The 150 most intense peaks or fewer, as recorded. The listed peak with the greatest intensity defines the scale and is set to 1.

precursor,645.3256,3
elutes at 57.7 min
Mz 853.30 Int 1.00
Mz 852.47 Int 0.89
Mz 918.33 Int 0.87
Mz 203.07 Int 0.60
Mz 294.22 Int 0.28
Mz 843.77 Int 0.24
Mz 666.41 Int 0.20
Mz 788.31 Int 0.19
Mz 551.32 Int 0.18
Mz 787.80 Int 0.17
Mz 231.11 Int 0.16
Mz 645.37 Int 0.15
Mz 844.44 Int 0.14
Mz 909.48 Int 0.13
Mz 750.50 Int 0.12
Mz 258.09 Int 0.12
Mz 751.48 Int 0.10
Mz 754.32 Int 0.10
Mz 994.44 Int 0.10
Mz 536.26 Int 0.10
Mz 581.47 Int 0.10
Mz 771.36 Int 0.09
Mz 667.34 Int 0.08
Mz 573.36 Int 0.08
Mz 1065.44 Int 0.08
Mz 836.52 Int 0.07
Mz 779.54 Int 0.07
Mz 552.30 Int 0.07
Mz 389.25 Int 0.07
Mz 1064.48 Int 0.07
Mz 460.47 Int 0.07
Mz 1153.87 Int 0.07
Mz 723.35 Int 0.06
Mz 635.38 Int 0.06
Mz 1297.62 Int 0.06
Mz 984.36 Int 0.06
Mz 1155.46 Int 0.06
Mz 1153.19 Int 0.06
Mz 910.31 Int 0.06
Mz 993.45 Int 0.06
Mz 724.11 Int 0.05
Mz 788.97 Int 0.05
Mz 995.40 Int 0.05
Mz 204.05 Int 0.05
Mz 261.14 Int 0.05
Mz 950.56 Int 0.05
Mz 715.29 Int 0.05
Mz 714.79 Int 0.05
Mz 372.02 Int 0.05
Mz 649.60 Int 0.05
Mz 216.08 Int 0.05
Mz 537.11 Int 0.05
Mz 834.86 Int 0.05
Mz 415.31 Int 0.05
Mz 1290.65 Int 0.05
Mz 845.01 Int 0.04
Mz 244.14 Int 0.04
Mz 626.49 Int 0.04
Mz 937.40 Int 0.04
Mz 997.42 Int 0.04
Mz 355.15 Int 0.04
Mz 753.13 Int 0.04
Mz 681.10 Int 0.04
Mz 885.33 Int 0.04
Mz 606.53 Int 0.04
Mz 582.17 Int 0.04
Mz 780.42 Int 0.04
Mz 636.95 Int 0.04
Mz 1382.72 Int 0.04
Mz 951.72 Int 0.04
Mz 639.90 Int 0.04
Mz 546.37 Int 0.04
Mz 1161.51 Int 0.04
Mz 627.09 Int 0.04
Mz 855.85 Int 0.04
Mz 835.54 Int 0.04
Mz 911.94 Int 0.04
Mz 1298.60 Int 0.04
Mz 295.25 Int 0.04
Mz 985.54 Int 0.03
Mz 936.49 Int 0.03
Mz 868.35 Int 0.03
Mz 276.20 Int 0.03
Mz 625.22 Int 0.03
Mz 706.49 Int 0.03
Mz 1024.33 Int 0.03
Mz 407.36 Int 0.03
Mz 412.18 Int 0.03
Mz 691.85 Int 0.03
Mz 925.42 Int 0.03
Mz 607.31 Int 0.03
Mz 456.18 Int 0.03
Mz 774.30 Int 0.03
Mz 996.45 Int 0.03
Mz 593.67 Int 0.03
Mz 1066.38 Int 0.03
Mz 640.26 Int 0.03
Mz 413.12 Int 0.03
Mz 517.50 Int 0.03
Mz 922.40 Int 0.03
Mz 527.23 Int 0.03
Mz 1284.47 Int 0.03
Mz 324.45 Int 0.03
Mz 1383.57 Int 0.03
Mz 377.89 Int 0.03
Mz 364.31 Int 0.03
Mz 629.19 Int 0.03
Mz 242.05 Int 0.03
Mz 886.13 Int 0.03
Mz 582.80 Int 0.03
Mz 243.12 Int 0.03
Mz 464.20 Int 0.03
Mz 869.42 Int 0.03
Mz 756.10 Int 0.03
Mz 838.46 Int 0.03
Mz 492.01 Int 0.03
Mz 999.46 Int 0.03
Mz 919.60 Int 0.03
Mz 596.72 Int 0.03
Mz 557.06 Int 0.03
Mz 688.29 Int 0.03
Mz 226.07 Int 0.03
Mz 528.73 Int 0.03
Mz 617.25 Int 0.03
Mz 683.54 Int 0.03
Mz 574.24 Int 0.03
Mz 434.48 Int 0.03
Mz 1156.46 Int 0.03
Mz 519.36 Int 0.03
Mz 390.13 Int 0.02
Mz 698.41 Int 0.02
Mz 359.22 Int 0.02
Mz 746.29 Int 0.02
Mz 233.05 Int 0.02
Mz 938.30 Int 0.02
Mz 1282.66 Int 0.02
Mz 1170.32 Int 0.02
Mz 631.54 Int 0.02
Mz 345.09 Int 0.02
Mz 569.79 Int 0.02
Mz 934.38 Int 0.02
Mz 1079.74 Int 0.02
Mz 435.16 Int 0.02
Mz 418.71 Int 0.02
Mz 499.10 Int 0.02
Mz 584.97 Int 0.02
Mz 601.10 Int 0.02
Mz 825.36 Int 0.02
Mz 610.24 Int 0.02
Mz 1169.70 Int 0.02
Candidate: VMEERPLENGLDSGIFK
ID confidence: 0.99
Formula: C84H136N22O28S; Precursor mass error: -3.4 ppm; Cleavages seen: 9 of 16; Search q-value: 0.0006
Fragment assignments: 203.07 (a2); 231.11 (b2); 294.22 (y2); 407.36 (y3); 551.32 (y5); 552.30 (y5 13C); 666.41 (y6); 667.34 (y6 13C); 788.31 (y14(2+)); 836.52 (y8); 852.47 (y15(2+)); 918.33 (y16(2+)); 950.56 (y9); 951.72 (y9 13C)

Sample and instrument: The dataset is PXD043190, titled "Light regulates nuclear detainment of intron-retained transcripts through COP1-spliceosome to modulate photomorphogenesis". Sample species: Arabidopsis thaliana. Conditions of this sample: genotype: DCS6 overexpression (YFP tag); treatment: immunoprecipitation bait DCS6 (YFP tag). The peptides result from digestion with trypsin. Instrument: Orbitrap Fusion, HCD. Fragment tolerance: 0.5 m/z.